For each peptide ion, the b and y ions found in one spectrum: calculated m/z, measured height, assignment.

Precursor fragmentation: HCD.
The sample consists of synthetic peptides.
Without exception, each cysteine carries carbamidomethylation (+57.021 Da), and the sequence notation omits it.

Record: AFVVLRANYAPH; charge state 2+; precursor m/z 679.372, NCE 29
253.130 [100] (y2) / 1105.615 [77] (b10) / 156.077 [24] (y1) / 219.113 [12] (b2) / 1034.578 [12] (b9) /
318.181 [8] (b3) / 324.167 [7] (y3) / 517.793 [6] (b9^2) / 1040.564 [6] (y9) / 871.515 [6] (b8) /
570.320 [5] (y10^2) / 941.495 [5] (y8) / 1139.632 [4] (y10) / 828.411 [3] (y7) / 686.435 [3] (b6) /
417.250 [3] (b4) / 520.785 [2] (y9^2) / 553.311 [2] (b10^2) / 436.261 [2] (b8^2) / 487.230 [2] (y4) /
643.854 [2] (y11^2) / 672.310 [2] (y6) / 757.472 [1] (b7) / 1202.668 [1] (b11) / 601.838 [1] (b11^2) /
601.273 [1] (y5) / 471.251 [1] (y8^2) / 530.334 [1] (b5)

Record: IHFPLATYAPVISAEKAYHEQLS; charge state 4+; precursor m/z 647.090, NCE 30
786.407 [100] (y14^2) / 398.219 [55] (b3) / 780.440 [41] (b7) / 679.393 [32] (b6) / 688.346 [31] (y12^2) /
251.150 [31] (b2) / 608.355 [28] (b5) / 613.294 [28] (y5) / 821.925 [27] (y15^2) / 1262.601 [19] (y11) /
110.071 [19] (Imm-H) / 524.607 [18] (y14^3) / 943.504 [14] (b8) / 903.457 [14] (y16^2) / 1375.685 [11] (y12) /
1014.541 [11] (b9) / 631.804 [10] (y11^2) / 847.394 [9] (y7) / 975.489 [9] (y8) / 737.880 [9] (y13^2) /
1175.569 [9] (y10) / 1104.532 [8] (y9) / 776.357 [7] (y6) / 636.323 [6] (y17^3) / 390.724 [6] (b7^2) /
953.981 [6] (y17^2) / 219.134 [6] (y2) / 495.271 [5] (b4) / 347.193 [5] (y3) / 472.255 [5] (b8^2) /
604.001 [4] (b17^3) / 905.499 [4] (b17^2) / 476.235 [4] (y4) / 1094.568 [3] (y20^2)

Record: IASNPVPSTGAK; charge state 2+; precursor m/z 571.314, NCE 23
756.425 [100] (y8) / 560.304 [58] (y6) / 479.254 [49] (y10^2) / 386.203 [47] (b4) / 185.128 [45] (b2) /
378.716 [39] (y8^2) / 957.500 [29] (y10) / 435.738 [16] (y9^2) / 272.160 [15] (b3) / 582.325 [13] (b6) /
514.772 [11] (y11^2) / 870.468 [11] (y9) / 659.372 [7] (y7) / 1028.537 [5] (y11) / 147.113 [3] (y1) /
483.256 [3] (b5) / 275.171 [2] (y3) / 463.251 [2] (y5) / 376.219 [2] (y4) / 995.516 [1] (b11) /
218.150 [1] (y2) / 766.409 [1] (b8) / 679.377 [1] (b7) / 280.656 [1] (y6^2)

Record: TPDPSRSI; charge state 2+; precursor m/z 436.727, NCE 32
559.320 [100] (y5) / 674.347 [23] (y6) / 386.203 [20] (y7^2) / 280.164 [12] (y5^2) / 199.108 [7] (b2) /
314.135 [6] (b3) / 771.400 [6] (y7) / 462.267 [5] (y4) / 337.677 [1] (y6^2) / 371.180 [1] (b7^2) /
375.235 [1] (y3) / 219.134 [1] (y2) / 132.102 [1] (y1) / 327.664 [1] (b6^2) / 741.353 [1] (b7) /
654.321 [1] (b6)

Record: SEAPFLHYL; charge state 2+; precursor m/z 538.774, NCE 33
217.082 [100] (b2) / 395.218 [41] (y6^2) / 432.224 [32] (y3) / 789.429 [30] (y6) / 860.466 [14] (y7) /
692.377 [12] (y5) / 288.119 [12] (b3) / 545.308 [10] (y4) / 295.165 [7] (y2) / 430.737 [3] (y7^2) /
132.102 [3] (y1) / 346.692 [1] (y5^2) / 385.172 [1] (b4) / 645.324 [1] (b6) / 782.383 [1] (b7)

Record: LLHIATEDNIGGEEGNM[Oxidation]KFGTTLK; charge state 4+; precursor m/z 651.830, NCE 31
742.856 [100] (y14^2) / 1007.516 [34] (b9) / 714.345 [20] (y13^2) / 364.234 [14] (b3) / 893.473 [12] (b8) /
621.313 [11] (y11^2) / 147.113 [9] (y1) / 477.318 [9] (b4) / 548.355 [8] (b5) / 666.382 [8] (y6) /
504.261 [7] (b9^2) / 799.398 [7] (y15^2) / 682.346 [7] (b13^2) / 519.314 [7] (y5) / 556.792 [6] (y10^2) /
447.240 [5] (b8^2) / 649.403 [5] (b6) / 778.446 [5] (b7) / 856.420 [5] (y16^2) / 260.197 [4] (y2) /
589.314 [4] (b11^2) / 685.835 [4] (y12^2) / 571.282 [4] (y16^3) / 361.245 [4] (y3) / 794.477 [4] (y7) /
1112.577 [3] (y10) / 227.175 [3] (b2) / 560.803 [2] (b10^2) / 832.400 [2] (b16^2) / 528.281 [2] (y9^2) /
389.727 [1] (b7^2) / 533.268 [1] (y15^3)

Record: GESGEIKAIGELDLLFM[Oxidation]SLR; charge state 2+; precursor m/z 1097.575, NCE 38
772.384 [100] (b8) / 274.103 [89] (b3) / 175.119 [70] (y1) / 1309.682 [51] (y11) / 187.071 [49] (b2) /
701.346 [34] (b7) / 375.235 [31] (y3) / 460.167 [30] (b5) / 1422.766 [30] (y12) / 573.251 [27] (b6) /
885.468 [26] (b9) / 288.203 [26] (y2) / 895.507 [24] (y7) / 669.339 [19] (y5) / 1493.803 [18] (y13) /
1412.727 [17] (b14) / 1010.519 [16] (b19^2) / 331.125 [16] (b4)

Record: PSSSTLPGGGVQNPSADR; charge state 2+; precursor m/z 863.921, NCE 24
1154.555 [100] (y12) / 573.288 [34] (b6) / 460.204 [7] (b5) / 1267.639 [6] (y13) / 577.781 [5] (y12^2) /
1057.502 [5] (y11) / 359.156 [4] (b4) / 175.119 [4] (y1) / 659.311 [4] (y6) / 787.369 [4] (y7) /
1000.481 [3] (y10) / 272.124 [3] (b3) / 529.255 [3] (y11^2) / 1182.575 [3] (b13) / 670.341 [3] (b7) /
943.459 [2] (y9) / 1368.687 [2] (y14) / 185.092 [2] (b2) / 1552.724 [2] (b17) / 634.323 [2] (y13^2) /
815.395 [2] (y17^2) / 886.438 [2] (y8) / 771.879 [1] (y16^2) / 1068.532 [1] (b12) / 940.473 [1] (b11) /
727.362 [1] (b8) / 784.384 [1] (b9)